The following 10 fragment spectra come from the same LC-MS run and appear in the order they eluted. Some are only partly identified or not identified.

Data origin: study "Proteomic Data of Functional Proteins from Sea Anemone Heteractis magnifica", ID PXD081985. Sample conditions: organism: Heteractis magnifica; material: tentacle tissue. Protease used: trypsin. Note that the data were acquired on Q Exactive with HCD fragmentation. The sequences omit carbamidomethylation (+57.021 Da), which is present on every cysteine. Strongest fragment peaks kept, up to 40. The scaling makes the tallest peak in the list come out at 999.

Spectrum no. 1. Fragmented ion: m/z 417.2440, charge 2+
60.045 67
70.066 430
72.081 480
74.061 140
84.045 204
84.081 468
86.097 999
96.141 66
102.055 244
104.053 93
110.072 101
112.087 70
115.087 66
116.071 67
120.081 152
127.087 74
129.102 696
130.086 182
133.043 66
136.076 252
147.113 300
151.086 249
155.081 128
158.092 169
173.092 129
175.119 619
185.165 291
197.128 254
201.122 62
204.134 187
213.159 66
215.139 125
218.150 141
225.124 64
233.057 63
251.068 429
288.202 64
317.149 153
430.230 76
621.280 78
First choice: not identified
Precursor neutral mass: 832.473 Da

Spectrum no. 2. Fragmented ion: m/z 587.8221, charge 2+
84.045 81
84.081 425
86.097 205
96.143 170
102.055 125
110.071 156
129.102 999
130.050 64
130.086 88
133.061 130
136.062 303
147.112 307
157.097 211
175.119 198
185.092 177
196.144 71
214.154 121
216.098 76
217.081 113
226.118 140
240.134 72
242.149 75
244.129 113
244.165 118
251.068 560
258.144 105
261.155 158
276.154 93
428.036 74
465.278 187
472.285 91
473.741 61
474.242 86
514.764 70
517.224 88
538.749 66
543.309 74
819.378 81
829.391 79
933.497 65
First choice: unidentified
Precursor neutral mass: 1173.630 Da

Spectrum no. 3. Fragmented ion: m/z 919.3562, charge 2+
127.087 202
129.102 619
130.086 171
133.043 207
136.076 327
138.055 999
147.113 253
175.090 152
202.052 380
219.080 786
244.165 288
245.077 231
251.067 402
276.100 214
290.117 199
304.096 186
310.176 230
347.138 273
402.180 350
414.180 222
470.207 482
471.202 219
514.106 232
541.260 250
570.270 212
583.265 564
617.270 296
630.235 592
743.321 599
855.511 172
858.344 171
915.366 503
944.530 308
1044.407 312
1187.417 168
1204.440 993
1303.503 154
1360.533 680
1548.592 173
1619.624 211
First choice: AM[Oxidation]AGMGVCEGDLCCYK (confidence 0.99)
Calculated monoisotopic mass: 1836.6973 Da
Precursor neutral mass: 1836.698 Da
Stretches of unproven order: A1-M2
Assignments: y1-H2O (129.102) | y1-NH3 (130.086) | C(cam) immonium (133.043) | Y immonium (136.076) | y1 (147.113) | b2 (219.080) | int. M[Oxidation]AG (276.100) | b3 (290.117) | y2 (310.176) | b4 (347.138) | b5-CH4SO (414.180) | y3 (470.207) | b6-CH4SO (471.202) | b7-CH4SO (570.270) | y4 (630.235) | y5 (743.321) | y6 (858.344) | y7 (915.366) | y8 (1044.407) | y9-NH3 (1187.417) | y9 (1204.440) | y10 (1303.503) | y11 (1360.533) | y13 (1548.592) | y14 (1619.624)

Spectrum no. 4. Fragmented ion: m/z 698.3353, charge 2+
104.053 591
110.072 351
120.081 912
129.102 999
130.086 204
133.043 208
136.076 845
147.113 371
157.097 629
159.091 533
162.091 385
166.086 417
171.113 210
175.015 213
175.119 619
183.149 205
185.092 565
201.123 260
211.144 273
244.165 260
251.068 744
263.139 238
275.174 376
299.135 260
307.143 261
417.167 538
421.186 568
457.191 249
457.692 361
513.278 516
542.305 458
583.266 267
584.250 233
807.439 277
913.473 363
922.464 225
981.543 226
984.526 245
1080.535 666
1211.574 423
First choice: SPMGTDSMLLSTR (confidence 0.90)
Calculated monoisotopic mass: 1394.6534 Da
Precursor neutral mass: 1394.656 Da
Stretches of unproven order: S1-P2, G4-T5, S7-T12
Assignments: M immonium (104.053) | a2 (157.097) | y1 (175.119) | b2 (185.092) | y7 (807.439) | y8 (922.464) | y10 (1080.535) | y11 (1211.574)

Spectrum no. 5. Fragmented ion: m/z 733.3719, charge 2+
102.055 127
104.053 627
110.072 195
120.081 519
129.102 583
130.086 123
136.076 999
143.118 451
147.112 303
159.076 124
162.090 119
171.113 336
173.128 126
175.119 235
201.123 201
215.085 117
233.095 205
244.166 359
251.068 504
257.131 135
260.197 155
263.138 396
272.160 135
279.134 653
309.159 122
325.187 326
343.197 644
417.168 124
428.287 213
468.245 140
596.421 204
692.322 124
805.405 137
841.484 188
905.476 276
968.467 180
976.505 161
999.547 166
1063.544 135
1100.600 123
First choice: GIMTSAGEAM[Oxidation]LQIK (confidence 0.85)
Calculated monoisotopic mass: 1464.7316 Da
Precursor neutral mass: 1464.729 Da
Stretches of unproven order: G1-I2, M3-T4, G7-Q12
Assignments: E immonium (102.055) | M immonium (104.053) | y1-H2O (129.102) | y1-NH3 (130.086) | a2 (143.118) | y1 (147.112) | b2 (171.113) | y2 (260.197) | y8 (905.476) | y9 (976.505) | y10-CH4SO (999.547) | y10 (1063.544) | y11-CH4SO (1100.600)

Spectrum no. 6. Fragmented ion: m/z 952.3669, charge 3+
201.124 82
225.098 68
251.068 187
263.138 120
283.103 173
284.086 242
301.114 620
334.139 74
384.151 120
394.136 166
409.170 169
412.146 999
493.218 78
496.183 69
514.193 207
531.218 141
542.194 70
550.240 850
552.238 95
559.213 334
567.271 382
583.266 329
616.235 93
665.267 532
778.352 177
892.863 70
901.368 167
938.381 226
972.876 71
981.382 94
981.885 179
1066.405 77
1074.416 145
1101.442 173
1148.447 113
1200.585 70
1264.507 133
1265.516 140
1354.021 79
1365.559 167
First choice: not identified
Precursor neutral mass: 2854.079 Da

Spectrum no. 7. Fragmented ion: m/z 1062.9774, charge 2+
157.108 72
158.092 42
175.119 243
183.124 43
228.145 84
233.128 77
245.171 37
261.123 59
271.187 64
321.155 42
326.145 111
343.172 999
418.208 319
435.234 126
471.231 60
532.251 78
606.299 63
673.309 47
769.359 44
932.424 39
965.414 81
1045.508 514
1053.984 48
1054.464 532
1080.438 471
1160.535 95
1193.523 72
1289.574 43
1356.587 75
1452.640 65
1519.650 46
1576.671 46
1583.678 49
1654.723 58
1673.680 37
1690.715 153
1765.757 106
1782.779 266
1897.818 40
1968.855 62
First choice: RADQAMYEDLYYGNPYR (confidence 0.99)
Calculated monoisotopic mass: 2123.9371 Da
Precursor neutral mass: 2123.940 Da
Stretches of unproven order: P15-Y16
Assignments: y1-H2O (157.108) | y1-NH3 (158.092) | y1 (175.119) | b2 (228.145) | int. PY-CO (233.128) | int. PY (261.123) | y2-NH3 (321.155) | b3-NH3 (326.145) | b3 (343.172) | y3-NH3 (418.208) | y3 (435.234) | b4 (471.231) | y4-NH3 (532.251) | y5 (606.299) | b6 (673.309) | y6 (769.359) | y7 (932.424) | b8 (965.414) | y8 (1045.508) | precursor-NH3²⁺ (1054.464) | b9 (1080.438) | y9 (1160.535) | b10 (1193.523) | y10 (1289.574) | b11 (1356.587) | y11 (1452.640) | b12 (1519.650) | b13 (1576.671) | y12 (1583.678) | y13 (1654.723) | b14-NH3 (1673.680) | b14 (1690.715) | y14-NH3 (1765.757) | y14 (1782.779) | y15 (1897.818) | y16 (1968.855)

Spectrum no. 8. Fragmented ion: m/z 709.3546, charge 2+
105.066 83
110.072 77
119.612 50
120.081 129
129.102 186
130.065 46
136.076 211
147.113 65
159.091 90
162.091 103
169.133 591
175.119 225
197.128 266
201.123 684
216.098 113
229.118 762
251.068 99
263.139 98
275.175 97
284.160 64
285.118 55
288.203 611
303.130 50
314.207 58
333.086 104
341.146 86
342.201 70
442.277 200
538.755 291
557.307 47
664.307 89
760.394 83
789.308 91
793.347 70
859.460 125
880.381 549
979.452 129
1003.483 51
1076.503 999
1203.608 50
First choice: DLIPVSECTDIR (confidence 0.99)
Calculated monoisotopic mass: 1416.6919 Da
Precursor neutral mass: 1416.695 Da
Stretches of unproven order: D1-L2, C8-D10
Assignments: int. PV-CO (169.133) | y1 (175.119) | int. PV (197.128) | a2 (201.123) | b2 (229.118) | int. PVS (284.160) | y2 (288.203) | a3 (314.207) | b3 (342.201) | y9²⁺ (538.755) | y5 (664.307) | y6 (793.347) | y7 (880.381) | y8 (979.452) | y9 (1076.503)

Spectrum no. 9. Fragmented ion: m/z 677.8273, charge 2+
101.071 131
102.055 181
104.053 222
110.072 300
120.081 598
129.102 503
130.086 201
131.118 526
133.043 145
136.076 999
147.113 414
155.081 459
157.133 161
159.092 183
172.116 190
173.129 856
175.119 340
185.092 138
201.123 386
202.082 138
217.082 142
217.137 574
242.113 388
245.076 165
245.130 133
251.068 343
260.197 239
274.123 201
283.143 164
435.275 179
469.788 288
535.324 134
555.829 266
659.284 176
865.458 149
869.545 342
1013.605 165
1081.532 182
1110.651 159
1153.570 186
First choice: LCSSDAWFQIK (confidence 0.75)
Precursor neutral mass: 1353.640 Da
Assignments: Q immonium (101.071) | F immonium (120.081) | y1-H2O (129.102) | y1-NH3 (130.086) | C(cam) immonium (133.043) | y1 (147.113) | W immonium (159.092) | y2 (260.197) | b2 (274.123) | y4 (535.324) | y9 (1081.532)

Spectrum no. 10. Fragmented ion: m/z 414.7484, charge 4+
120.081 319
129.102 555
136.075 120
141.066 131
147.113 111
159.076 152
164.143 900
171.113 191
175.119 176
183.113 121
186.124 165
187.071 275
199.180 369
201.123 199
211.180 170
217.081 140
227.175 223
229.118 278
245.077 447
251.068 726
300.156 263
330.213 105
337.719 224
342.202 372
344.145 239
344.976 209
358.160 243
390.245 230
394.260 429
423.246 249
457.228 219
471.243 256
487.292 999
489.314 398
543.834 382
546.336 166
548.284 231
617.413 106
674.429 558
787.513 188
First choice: ILDEVLGELGKVSRK (confidence 0.99)
Calculated monoisotopic mass: 1654.9618 Da
Precursor neutral mass: 1654.964 Da
Stretches of unproven order: G7-E8, S13-R14
Assignments: y1-H2O (129.102) | y1 (147.113) | int. GE-CO (159.076) | int. LG (171.113) | int. GK (186.124) | int. GE (187.071) | a2 (199.180) | int. LD-CO (201.123) | int. DE-CO (217.081) | b2 (227.175) | int. LD (229.118) | int. DE (245.077) | int. LGE (300.156) | y6²⁺ (337.719) | b3 (342.202) | int. DEV (344.145) | int. LDE (358.160) | y3 (390.245) | y7²⁺ (394.260) | int. LDEV (457.228) | b4 (471.243) | y9²⁺ (487.292) | y4 (489.314) | y10²⁺ (543.834) | y5 (617.413) | y6 (674.429) | y7 (787.513)